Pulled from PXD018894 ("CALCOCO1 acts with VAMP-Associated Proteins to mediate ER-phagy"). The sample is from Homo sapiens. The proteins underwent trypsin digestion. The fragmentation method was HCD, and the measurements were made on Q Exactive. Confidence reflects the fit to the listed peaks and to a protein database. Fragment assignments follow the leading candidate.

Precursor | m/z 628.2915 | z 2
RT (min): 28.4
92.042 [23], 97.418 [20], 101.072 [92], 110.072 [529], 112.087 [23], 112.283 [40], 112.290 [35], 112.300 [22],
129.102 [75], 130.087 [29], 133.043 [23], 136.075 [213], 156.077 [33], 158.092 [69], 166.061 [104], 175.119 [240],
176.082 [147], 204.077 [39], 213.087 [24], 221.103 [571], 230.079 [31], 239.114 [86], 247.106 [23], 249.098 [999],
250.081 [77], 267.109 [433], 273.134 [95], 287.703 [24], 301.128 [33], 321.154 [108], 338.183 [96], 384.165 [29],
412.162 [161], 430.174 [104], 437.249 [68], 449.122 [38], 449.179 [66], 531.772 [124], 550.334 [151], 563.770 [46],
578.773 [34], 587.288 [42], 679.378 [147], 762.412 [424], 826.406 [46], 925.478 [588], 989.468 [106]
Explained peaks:
y1: 175.119
y2: 338.183
y3: 437.249
y4: 550.334
y5: 679.378
y6: 826.406
y7: 989.468
y8^2: 563.770
b2: 267.109
b3: 430.174
y1-NH3: 158.092
y2-NH3: 321.154
y6-CH4SO: 762.412
y7-CH4SO: 925.478
y8-CH4SO^2: 531.772
b2-H2O: 249.098
b3-H2O: 412.162
a2: 239.114
internal HY-CO: 273.134
internal HY: 301.128
imm. H: 110.072
imm. R-NH3: 112.087
imm. Y: 136.075
Assignment: EHYM(ox)ELVYR 99%
Mods: oxidation on M4; Calculated monoisotopic mass: 1254.5703 Da; Precursor mass error: -1.5 ppm; Explained intensity: 75%; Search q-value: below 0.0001; Protein match: DNA-directed RNA polymerase I subunit RPA1 (POLR1A, O95602); Residues: 651-659; Protein's organism: Homo sapiens; Precursor neutral mass: 1254.568 Da; Order taken from the database: none